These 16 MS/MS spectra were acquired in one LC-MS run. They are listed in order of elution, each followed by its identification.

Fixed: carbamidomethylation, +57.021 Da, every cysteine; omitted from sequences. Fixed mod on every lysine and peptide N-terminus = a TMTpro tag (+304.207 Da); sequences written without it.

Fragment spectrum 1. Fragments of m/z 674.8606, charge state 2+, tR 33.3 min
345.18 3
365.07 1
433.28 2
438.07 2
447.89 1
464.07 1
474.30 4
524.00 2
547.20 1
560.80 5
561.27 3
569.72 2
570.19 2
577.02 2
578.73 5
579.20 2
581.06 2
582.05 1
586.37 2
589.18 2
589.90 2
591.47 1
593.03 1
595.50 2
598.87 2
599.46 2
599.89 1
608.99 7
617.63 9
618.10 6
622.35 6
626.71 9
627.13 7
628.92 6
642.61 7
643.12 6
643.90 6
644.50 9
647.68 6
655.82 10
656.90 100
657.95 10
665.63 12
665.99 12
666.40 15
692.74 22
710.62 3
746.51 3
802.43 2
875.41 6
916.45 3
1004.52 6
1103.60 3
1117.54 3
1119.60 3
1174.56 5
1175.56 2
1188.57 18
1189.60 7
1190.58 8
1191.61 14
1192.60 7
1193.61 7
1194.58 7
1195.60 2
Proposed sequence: QNAQEEVAR (strong)
PTMs: only the fixed ones
Monoisotopic mass: 1347.7067 Da
Share of listed intensity explained: 11%
Cleavages seen: 6 of 8
Assignments: 345.18 = y3, 433.28 = b1, 474.30 = y4, 665.63 = parent-H2O++, 746.51 = b4, 875.41 = b5, 916.45 = y8, 1004.52 = b6, 1103.60 = b7, 1174.56 = b8, 1175.56 = b8 isotope

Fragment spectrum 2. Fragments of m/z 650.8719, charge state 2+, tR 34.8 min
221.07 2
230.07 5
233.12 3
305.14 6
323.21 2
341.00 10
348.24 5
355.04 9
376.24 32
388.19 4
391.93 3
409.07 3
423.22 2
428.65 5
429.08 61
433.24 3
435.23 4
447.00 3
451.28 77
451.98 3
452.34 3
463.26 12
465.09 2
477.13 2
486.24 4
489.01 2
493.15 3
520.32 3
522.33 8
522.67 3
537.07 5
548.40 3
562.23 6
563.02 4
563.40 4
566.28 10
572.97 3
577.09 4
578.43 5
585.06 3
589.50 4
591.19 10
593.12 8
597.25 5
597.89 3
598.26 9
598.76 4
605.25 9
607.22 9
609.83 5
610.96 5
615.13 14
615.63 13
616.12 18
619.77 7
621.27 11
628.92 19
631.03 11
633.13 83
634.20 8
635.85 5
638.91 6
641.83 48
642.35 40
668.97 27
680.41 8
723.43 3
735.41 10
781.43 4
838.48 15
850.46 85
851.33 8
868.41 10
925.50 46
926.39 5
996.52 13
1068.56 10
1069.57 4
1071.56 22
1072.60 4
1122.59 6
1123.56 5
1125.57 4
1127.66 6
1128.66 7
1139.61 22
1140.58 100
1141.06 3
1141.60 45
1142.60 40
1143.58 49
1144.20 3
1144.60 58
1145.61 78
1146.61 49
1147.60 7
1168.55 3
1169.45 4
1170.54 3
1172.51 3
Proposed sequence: ASGTNDK (very strong)
PTMs: only the fixed ones
Monoisotopic mass: 1299.7280 Da
Share of listed intensity explained: 26%
Cleavages seen: 6 of 6
Assignments: 348.24 = a1, 376.24 = b1, 435.23 = a2, 451.28 = y1, 463.26 = b2, 520.32 = b3, 548.40 = y2-H2O, 566.28 = y2, 621.27 = b4, 641.83 = parent-H2O++, 680.41 = y3, 735.41 = b5, 781.43 = y4, 838.48 = y5, 850.46 = b6, 851.33 = b6 isotope, 925.50 = y6, 926.39 = y6 isotope

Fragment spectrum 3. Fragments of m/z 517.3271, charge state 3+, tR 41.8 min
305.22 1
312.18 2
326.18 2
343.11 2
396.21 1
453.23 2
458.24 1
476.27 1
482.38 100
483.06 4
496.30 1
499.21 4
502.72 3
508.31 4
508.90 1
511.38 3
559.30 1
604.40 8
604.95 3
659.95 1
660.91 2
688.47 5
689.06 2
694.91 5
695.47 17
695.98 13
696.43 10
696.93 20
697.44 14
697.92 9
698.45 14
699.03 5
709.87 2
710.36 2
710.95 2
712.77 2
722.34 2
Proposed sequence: QVTAAKPAR (strong)
PTMs: only the fixed ones
Monoisotopic mass: 1548.9597 Da
Share of listed intensity explained: 6%
Cleavages seen: 2 of 8
Assignments: 511.38 = parent-H2O+++, 604.40 = b6++, 688.47 = b8++

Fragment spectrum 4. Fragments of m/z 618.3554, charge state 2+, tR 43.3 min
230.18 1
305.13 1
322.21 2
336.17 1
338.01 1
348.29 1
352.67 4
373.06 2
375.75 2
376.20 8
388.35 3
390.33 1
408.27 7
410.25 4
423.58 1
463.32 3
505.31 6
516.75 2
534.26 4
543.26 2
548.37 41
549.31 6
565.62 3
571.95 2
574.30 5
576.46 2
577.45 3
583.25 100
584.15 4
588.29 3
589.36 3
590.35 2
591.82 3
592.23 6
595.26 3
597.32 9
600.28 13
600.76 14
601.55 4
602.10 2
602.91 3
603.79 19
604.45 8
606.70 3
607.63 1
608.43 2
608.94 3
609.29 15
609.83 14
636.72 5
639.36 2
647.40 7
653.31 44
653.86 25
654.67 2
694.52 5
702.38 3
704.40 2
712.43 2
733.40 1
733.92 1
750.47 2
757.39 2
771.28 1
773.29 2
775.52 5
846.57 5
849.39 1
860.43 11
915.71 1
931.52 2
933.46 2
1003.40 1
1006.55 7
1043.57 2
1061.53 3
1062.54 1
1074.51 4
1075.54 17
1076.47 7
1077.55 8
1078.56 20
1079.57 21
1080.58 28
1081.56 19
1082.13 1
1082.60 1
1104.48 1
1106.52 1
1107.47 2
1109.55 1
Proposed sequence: ASALGAASQR (strong)
PTMs: only the fixed ones
Monoisotopic mass: 1234.6954 Da
Share of listed intensity explained: 11%
Cleavages seen: 8 of 9
Assignments: 376.20 = b1, 463.32 = b2, 534.26 = b3, 589.36 = y6, 609.29 = parent-H2O++, 647.40 = b4, 702.38 = y7, 704.40 = b5, 775.52 = b6, 846.57 = b7, 860.43 = y9, 1043.57 = b9-H2O, 1061.53 = b9, 1062.54 = b9 isotope

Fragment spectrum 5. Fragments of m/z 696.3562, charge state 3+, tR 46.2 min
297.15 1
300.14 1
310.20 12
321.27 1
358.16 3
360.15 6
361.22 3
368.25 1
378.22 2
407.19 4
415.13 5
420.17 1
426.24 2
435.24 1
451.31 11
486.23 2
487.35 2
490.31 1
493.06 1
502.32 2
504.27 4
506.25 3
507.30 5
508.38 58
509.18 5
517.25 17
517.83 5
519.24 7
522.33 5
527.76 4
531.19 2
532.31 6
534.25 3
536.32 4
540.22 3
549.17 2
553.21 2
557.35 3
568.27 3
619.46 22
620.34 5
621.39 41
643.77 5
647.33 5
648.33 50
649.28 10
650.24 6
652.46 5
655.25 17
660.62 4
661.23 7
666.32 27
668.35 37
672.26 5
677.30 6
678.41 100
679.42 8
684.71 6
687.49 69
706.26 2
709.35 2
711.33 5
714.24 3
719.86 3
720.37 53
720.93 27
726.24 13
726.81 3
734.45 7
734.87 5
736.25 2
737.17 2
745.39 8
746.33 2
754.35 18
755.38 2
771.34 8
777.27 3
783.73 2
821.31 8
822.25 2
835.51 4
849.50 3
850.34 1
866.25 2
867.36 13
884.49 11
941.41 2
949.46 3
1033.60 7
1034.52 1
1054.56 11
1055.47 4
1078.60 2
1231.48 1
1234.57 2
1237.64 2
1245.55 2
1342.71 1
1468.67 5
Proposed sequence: DNNPPPDPSDDPAK (very strong)
PTMs: only the fixed ones
Monoisotopic mass: 2086.0464 Da
Share of listed intensity explained: 40%
Cleavages seen: 9 of 13
Assignments: 310.20 = y3++, 451.31 = y1, 506.25 = a2, 508.38 = y7-H2O++, 517.25 = y7++ or b2-NH3, 522.33 = y2, 527.76 = b7++, 534.25 = b2, 619.46 = y3, 648.33 = b3, 649.28 = b3 isotope, 668.35 = b10-H2O++, 677.30 = b10++, 720.37 = y11++, 726.24 = b11-H2O++ or b11-NH3++, 734.45 = y4, 734.87 = b11++, 745.39 = b4, 746.33 = b4 isotope, 849.50 = y5, 850.34 = y5 isotope, 1033.60 = y7, 1034.52 = y7 isotope, 1054.56 = b7, 1055.47 = b7 isotope, 1342.71 = y10, 1468.67 = b11

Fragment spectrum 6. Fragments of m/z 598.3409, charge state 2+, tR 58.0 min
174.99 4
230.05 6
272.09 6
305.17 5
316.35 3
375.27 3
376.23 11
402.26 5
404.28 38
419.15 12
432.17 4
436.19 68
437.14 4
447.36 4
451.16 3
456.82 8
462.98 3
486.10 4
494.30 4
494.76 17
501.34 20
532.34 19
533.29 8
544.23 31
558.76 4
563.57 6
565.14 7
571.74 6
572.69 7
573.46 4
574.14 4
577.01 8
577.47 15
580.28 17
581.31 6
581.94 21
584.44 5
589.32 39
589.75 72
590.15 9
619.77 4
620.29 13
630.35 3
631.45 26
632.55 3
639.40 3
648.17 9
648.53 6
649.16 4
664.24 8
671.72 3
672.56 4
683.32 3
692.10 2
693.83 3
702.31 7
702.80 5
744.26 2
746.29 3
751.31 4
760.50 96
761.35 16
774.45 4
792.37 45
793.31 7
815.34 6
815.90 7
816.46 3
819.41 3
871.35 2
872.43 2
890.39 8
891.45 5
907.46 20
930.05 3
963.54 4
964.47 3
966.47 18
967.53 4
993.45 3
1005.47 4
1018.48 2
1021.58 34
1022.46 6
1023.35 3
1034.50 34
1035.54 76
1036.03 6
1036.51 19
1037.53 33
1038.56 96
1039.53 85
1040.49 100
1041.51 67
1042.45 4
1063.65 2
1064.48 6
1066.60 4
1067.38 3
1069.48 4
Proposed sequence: VQVEFNR (very strong)
PTMs: only the fixed ones
Monoisotopic mass: 1194.6682 Da
Share of listed intensity explained: 34%
Cleavages seen: 6 of 6
Assignments: 272.09 = y2-NH3, 376.23 = a1, 404.28 = b1, 419.15 = y3-NH3, 436.19 = y3, 437.14 = y3 isotope, 532.34 = b2, 533.29 = b2 isotope, 589.75 = parent-H2O++, 631.45 = b3, 632.55 = b3 isotope, 664.24 = y5, 760.50 = b4, 761.35 = b4 isotope, 774.45 = y6-H2O, 792.37 = y6, 793.31 = y6 isotope, 907.46 = b5, 1021.58 = b6, 1022.46 = b6 isotope

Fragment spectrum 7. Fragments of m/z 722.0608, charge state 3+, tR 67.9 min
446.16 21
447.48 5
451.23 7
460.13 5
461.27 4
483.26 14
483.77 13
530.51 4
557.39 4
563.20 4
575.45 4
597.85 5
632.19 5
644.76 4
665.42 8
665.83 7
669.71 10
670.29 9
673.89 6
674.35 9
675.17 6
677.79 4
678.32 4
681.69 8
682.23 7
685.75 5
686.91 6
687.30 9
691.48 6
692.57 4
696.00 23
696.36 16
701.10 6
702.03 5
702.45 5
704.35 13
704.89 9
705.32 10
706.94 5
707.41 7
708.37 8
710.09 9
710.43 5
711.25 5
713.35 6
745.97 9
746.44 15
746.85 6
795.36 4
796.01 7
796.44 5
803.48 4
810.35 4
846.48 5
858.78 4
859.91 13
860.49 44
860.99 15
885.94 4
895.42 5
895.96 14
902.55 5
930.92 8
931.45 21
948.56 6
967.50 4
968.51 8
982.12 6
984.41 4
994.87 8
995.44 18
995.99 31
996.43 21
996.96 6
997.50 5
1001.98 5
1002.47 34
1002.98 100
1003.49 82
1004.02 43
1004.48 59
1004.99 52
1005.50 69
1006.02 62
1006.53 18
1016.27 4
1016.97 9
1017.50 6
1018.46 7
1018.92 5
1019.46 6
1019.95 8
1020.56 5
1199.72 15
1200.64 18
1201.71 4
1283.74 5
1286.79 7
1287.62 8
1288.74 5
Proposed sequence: GSNFVRPSIVEVEAAER (strong)
PTMs: only the fixed ones
Monoisotopic mass: 2163.1609 Da
Share of listed intensity explained: 13%
Cleavages seen: 10 of 16
Assignments: 446.16 = y4, 483.26 = b6++, 563.20 = b3, 674.35 = y6, 681.69 = b10++, 710.43 = b4, 745.97 = b11++, 803.48 = y7, 859.91 = b13++, 895.96 = b14++, 902.55 = y8, 931.45 = b15++, 995.99 = b16++, 1199.72 = y11

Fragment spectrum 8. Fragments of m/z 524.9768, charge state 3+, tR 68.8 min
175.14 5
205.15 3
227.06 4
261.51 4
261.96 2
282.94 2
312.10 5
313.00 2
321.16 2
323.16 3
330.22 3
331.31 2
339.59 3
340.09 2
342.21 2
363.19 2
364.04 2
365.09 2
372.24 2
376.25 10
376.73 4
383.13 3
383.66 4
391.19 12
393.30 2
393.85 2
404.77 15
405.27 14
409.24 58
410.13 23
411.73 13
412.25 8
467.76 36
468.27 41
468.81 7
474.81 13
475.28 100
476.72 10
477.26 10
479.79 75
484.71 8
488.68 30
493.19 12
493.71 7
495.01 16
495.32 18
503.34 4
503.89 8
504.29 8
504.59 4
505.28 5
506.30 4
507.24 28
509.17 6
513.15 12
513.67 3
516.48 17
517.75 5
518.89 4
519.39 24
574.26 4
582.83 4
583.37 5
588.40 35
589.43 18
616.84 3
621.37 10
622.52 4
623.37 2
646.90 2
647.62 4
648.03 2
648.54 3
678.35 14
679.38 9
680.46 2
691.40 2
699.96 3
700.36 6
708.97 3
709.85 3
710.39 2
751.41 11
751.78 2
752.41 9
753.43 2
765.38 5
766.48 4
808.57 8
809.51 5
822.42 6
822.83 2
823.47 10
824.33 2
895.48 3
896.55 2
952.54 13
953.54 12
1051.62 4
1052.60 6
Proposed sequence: VALYGSGVLPHR (very strong)
PTMs: only the fixed ones
Monoisotopic mass: 1571.9109 Da
Share of listed intensity explained: 44%
Cleavages seen: 10 of 11
Assignments: 175.14 = y1, 312.10 = y2, 376.25 = a1, 391.19 = y3-H2O, 404.77 = b5++, 409.24 = y3, 411.73 = y8++, 468.27 = b7-H2O++, 475.28 = b2, 477.26 = b7++, 493.19 = y9++, 504.29 = y4-H2O, 582.83 = b9++, 588.40 = b3, 589.43 = b3 isotope, 621.37 = y5, 678.35 = y6, 699.96 = b11++, 751.41 = b4, 765.38 = y7, 808.57 = b5, 809.51 = b5 isotope, 822.42 = y8, 895.48 = b6, 952.54 = b7, 1051.62 = b8

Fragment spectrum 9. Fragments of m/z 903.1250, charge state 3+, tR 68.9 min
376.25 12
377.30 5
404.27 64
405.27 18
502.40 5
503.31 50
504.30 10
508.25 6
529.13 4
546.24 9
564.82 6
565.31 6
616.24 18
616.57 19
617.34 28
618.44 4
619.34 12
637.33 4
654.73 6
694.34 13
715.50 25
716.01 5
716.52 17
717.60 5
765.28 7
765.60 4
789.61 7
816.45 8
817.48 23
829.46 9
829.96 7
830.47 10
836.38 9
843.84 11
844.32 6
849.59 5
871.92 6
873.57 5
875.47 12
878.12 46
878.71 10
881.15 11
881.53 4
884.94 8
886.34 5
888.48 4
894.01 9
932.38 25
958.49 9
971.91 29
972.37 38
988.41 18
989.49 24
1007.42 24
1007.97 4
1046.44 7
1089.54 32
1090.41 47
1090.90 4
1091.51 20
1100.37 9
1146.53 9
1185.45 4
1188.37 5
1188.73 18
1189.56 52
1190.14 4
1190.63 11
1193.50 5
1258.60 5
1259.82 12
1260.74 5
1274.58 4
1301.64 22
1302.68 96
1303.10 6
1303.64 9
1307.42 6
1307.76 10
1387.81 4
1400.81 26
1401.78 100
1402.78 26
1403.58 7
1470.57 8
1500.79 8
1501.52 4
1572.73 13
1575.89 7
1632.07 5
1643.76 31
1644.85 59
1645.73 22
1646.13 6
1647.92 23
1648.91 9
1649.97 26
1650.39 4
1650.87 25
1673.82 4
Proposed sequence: GPGSVQGAYWYDTGQAAGEKG (strong)
PTMs: only the fixed ones
Monoisotopic mass: 2706.3535 Da
Share of listed intensity explained: 13%
Cleavages seen: 10 of 20
Assignments: 508.25 = y2, 619.34 = y10++ or y3-H2O, 637.33 = y3, 694.34 = y4, 765.28 = y5, 830.47 = b6, 836.38 = y6, 843.84 = b13++, 875.47 = y13++, 958.49 = b8, 972.37 = b16++, 1007.42 = b17++, 1307.76 = b10, 1400.81 = y11, 1470.57 = b11

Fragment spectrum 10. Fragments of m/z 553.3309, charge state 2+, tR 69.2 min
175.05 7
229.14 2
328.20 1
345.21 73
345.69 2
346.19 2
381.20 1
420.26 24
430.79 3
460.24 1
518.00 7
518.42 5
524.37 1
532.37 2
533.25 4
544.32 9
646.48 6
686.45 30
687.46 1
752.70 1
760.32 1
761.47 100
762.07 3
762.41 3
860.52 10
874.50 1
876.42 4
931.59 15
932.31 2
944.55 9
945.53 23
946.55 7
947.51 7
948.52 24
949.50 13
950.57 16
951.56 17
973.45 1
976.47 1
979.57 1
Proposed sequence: DLLDVAR (strong)
PTMs: only the fixed ones
Monoisotopic mass: 1104.6464 Da
Share of listed intensity explained: 64%
Cleavages seen: 6 of 6
Assignments: 175.05 = y1, 229.14 = y2-NH3, 345.21 = y3, 420.26 = b1, 533.25 = b2, 544.32 = parent-H2O++, 646.48 = b3, 686.45 = y6, 687.46 = y6 isotope, 761.47 = b4, 860.52 = b5, 931.59 = b6

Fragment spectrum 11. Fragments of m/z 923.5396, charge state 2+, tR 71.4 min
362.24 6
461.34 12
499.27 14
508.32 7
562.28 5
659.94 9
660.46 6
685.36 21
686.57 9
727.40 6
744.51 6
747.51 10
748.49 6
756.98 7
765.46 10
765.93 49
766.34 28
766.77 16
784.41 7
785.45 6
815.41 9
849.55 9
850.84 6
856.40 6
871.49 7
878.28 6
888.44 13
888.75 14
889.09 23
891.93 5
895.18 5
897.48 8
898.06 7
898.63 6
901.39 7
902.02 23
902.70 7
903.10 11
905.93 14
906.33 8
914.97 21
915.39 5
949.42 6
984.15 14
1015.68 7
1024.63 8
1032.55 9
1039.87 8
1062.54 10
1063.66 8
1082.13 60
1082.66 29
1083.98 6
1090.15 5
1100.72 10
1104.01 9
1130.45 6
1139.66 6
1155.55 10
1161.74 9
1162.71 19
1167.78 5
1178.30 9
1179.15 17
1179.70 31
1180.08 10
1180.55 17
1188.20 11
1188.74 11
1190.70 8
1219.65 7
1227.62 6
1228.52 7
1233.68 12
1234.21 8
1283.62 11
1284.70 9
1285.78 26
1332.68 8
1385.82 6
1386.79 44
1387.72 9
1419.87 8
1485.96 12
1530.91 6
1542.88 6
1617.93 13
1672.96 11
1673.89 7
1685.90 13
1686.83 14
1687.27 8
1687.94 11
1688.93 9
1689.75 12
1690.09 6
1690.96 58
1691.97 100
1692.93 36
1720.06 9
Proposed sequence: GVTGQTTLVGLSGPVR (strong)
PTMs: only the fixed ones
Monoisotopic mass: 1845.0645 Da
Share of listed intensity explained: 12%
Cleavages seen: 8 of 15
Assignments: 362.24 = b1, 461.34 = b2, 562.28 = b3, 685.36 = y7, 747.51 = b5, 748.49 = b5 isotope, 784.41 = y8, 897.48 = y9, 949.42 = b7, 1062.54 = b8, 1063.66 = b8 isotope, 1082.66 = y11-NH3, 1161.74 = b9, 1190.70 = a10, 1227.62 = y12, 1385.82 = y14

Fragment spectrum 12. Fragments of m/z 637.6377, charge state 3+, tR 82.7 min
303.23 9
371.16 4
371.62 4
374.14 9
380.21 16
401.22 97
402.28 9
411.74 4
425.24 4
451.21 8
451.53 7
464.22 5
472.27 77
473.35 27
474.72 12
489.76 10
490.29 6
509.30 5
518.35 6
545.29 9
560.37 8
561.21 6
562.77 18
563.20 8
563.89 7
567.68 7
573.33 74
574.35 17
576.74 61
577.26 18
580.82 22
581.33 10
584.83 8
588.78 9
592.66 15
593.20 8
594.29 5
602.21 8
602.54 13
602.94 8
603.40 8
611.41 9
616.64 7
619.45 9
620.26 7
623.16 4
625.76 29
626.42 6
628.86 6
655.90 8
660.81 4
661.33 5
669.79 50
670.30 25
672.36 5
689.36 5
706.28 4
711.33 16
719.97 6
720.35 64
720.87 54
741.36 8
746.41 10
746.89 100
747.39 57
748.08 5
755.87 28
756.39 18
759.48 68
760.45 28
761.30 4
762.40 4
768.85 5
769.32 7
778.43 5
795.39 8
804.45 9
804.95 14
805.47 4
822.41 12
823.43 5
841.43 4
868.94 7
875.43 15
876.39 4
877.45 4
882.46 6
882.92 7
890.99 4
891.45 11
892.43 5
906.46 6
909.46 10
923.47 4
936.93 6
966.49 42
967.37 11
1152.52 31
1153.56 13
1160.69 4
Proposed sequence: SWDESGWWTAPER (very strong)
PTMs: only the fixed ones
Monoisotopic mass: 1909.8920 Da
Share of listed intensity explained: 55%
Cleavages seen: 8 of 12
Assignments: 380.21 = y6++, 401.22 = y3, 402.28 = y3 isotope, 472.27 = y4, 474.72 = b6-H2O++, 545.29 = y9++, 560.37 = b2-H2O, 573.33 = y5, 574.35 = y5 isotope, 576.74 = b7++, 669.79 = b8++, 711.33 = b9-H2O++, 720.35 = b9++, 741.36 = y6-H2O, 746.89 = b10-H2O++, 755.87 = b10++, 759.48 = y6, 795.39 = b11-H2O++, 804.45 = b4-H2O or b11++, 822.41 = b4, 823.43 = b4 isotope, 868.94 = b12++, 891.45 = b5-H2O, 892.43 = b5-H2O isotope, 909.46 = b5, 966.49 = b6, 967.37 = b6 isotope, 1152.52 = b7, 1153.56 = b7 isotope

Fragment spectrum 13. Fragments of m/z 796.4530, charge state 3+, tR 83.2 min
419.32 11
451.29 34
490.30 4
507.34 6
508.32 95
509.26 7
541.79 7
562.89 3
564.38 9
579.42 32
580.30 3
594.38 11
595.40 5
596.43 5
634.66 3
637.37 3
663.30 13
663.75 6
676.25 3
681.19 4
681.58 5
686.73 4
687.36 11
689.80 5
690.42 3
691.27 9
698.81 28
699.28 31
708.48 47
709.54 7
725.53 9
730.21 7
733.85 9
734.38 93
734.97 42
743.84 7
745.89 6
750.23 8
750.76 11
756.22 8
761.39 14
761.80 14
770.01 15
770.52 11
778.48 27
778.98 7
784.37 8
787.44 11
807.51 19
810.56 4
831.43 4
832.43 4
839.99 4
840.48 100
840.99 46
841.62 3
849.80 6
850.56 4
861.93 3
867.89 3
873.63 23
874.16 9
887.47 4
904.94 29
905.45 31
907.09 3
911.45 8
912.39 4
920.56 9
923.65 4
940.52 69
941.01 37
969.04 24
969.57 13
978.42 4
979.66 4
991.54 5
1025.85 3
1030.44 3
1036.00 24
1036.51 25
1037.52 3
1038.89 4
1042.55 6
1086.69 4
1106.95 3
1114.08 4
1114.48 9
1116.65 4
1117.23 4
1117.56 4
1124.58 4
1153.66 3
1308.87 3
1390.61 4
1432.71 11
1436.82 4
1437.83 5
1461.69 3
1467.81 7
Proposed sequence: NPPAVELGADGAALVEAGK (very strong)
PTMs: only the fixed ones
Monoisotopic mass: 2386.3353 Da
Share of listed intensity explained: 49%
Cleavages seen: 10 of 18
Assignments: 419.32 = b1, 451.29 = y1, 490.30 = y2-H2O, 508.32 = y2, 509.26 = y2 isotope, 579.42 = y3, 580.30 = y3 isotope, 663.30 = b11++, 699.28 = b12++, 708.48 = y4, 709.54 = y4 isotope, 725.53 = b13-H2O++, 734.38 = b13++, 807.51 = y5, 840.48 = b15++, 905.45 = b16++, 920.56 = y6, 940.52 = b17++, 969.04 = b18++, 991.54 = y7, 1153.66 = b9, 1467.81 = b13

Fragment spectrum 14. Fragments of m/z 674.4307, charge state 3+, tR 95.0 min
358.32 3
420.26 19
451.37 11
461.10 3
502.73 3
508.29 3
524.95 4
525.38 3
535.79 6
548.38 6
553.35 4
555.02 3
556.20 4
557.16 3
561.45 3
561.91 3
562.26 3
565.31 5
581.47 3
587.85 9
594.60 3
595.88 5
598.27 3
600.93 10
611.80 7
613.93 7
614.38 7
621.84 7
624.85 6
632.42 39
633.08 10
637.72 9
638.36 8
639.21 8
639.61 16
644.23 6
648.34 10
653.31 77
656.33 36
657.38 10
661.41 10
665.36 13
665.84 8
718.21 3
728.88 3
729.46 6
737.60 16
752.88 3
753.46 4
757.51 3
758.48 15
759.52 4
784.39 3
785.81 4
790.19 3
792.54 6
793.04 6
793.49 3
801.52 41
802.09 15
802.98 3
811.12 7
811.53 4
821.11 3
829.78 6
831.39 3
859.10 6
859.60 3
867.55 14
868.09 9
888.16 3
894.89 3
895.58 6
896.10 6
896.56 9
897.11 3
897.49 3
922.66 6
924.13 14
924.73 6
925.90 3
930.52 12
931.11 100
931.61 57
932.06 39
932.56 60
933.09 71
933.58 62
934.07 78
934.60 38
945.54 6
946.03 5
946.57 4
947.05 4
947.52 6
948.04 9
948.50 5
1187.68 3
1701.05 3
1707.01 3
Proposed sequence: DQLGIKPLFLLR (strong)
PTMs: only the fixed ones
Monoisotopic mass: 2020.2694 Da
Share of listed intensity explained: 15%
Cleavages seen: 6 of 11
Assignments: 420.26 = b1, 595.88 = y7++, 632.42 = b6++, 661.41 = y5 or b3, 737.60 = y10++ or b8++, 758.48 = y6, 759.52 = y6 isotope, 801.52 = y11++, 811.12 = b9++, 831.39 = b5, 867.55 = b10++, 924.13 = b11++

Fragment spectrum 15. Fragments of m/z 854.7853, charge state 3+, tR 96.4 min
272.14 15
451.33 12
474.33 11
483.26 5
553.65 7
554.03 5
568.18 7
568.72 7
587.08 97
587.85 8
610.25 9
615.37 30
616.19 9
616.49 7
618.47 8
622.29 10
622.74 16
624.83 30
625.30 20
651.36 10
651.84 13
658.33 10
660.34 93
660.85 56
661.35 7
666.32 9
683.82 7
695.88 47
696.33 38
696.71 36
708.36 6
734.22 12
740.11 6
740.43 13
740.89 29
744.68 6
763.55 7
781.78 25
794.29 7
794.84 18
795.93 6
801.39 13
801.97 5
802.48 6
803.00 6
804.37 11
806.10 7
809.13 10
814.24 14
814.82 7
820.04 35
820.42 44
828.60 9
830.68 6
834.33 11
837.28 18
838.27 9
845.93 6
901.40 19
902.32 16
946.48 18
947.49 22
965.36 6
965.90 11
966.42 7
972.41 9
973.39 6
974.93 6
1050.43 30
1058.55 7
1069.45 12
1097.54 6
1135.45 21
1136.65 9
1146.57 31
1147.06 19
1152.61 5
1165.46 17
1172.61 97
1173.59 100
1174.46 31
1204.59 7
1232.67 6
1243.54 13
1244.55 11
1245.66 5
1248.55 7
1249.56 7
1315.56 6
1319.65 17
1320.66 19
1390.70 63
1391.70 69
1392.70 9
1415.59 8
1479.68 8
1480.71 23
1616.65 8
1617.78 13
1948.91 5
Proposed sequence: SLIGETDDIAAPEPSFPFVPR (strong)
PTMs: only the fixed ones
Monoisotopic mass: 2561.3338 Da
Share of listed intensity explained: 41%
Cleavages seen: 11 of 20
Assignments: 272.14 = y2, 587.08 = y10++, 615.37 = y5, 616.19 = y5 isotope, 618.47 = b3, 622.74 = y11++, 624.83 = b9++, 651.36 = b10-H2O++, 660.34 = b10++, 695.88 = b11++, 744.68 = b12++, 804.37 = b5, 809.13 = b13++, 820.42 = y15-H2O++, 901.40 = b15++, 946.48 = y8, 1058.55 = y9-NH3, 1135.45 = b8, 1146.57 = b19++, 1172.61 = y10, 1243.54 = y11, 1244.55 = y11 isotope, 1248.55 = b9, 1249.56 = b9 isotope, 1319.65 = b10, 1390.70 = b11, 1616.65 = b13

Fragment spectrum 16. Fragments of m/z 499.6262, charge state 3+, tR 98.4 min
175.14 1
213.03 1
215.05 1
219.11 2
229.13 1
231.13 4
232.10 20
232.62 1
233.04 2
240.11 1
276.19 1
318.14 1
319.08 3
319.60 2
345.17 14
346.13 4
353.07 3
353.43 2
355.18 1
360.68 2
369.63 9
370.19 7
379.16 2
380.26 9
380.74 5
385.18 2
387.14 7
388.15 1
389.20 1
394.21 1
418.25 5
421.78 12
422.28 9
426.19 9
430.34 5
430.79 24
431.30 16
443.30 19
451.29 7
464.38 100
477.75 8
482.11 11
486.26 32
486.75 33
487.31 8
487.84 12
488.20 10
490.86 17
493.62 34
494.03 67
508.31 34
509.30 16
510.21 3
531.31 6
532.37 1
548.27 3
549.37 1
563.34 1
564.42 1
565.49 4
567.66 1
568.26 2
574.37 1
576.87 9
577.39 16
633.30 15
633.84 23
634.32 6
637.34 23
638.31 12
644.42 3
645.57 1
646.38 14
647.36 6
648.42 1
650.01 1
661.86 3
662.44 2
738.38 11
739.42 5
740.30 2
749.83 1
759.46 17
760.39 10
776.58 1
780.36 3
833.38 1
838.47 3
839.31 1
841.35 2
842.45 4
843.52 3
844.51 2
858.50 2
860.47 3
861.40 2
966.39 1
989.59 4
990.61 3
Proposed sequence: ILDLTEYLGR (very strong)
PTMs: only the fixed ones
Monoisotopic mass: 1495.8571 Da
Share of listed intensity explained: 42%
Cleavages seen: 9 of 9
Assignments: 232.10 = y2, 319.08 = y5++, 345.17 = y3, 369.63 = y6++, 380.26 = b4++, 418.25 = b1, 421.78 = b5-H2O++, 426.19 = y7++, 430.79 = b5++, 486.75 = b6-H2O++, 493.62 = parent-H2O+++, 508.31 = y4, 531.31 = b2, 532.37 = b2 isotope, 576.87 = b7++, 633.84 = b8++, 637.34 = y5, 638.31 = y5 isotope, 646.38 = b3, 647.36 = b3 isotope, 661.86 = b9++, 738.38 = y6, 739.42 = y6 isotope, 759.46 = b4, 760.39 = b4 isotope, 860.47 = b5, 861.40 = b5 isotope, 989.59 = b6

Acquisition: In terms of species, the sample is from Streptomyces formicae. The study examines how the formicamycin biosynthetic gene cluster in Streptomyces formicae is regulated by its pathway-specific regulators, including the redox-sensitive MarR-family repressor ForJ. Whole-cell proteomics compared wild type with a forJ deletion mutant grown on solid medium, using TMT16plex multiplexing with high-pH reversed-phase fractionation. The sample: material: whole-cell biomass; medium: SFM agar; time: 5 days growth. Proteolysis: trypsin. Which instrument and fragmentation? Orbitrap Eclipse and CID. Fragment m/z values are accurate only to about 0.5.